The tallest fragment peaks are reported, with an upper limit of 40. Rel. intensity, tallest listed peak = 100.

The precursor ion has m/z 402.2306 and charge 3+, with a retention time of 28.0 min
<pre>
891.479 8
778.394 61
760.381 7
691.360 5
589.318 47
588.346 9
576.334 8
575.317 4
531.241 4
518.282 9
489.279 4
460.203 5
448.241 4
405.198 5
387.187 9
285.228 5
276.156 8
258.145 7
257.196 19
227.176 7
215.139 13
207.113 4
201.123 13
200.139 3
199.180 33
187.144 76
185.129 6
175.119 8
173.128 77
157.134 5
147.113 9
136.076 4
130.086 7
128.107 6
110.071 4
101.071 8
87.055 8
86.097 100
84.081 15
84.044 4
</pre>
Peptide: SILISDKEATK 99%
Mods: none
Elemental formula: C52H93N13O19
Theoretical neutral mass: 1203.6711 Da
Mass error: -0.9 ppm
Explained intensity: 58%
Cleavages seen: 7 of 10
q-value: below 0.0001
Stretches of unproven order: S1-I2, E8-T10
What each peak is: y(1) at 147.113; y(4) at 448.241; y(5) at 576.334; y(6) at 691.360; y(7) at 778.394; y(8) at 891.479; b(2) at 201.123; y(1)-NH3 at 130.086; y(7)-H2O at 760.381; a(2) at 173.128; int(IL-CO) at 199.180; int(IL) at 227.176; int(KE) at 258.145; int(SDKE) at 460.203; Imm-E-H2O at 84.044; Imm-K-NH3 at 84.081; Imm-L/I at 86.097

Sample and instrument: This one is from Schistosoma mansoni. Recorded for this sample: material: esophageal fragment; time: adult, 45 days after mouse infection. The digest was prepared with trypsin.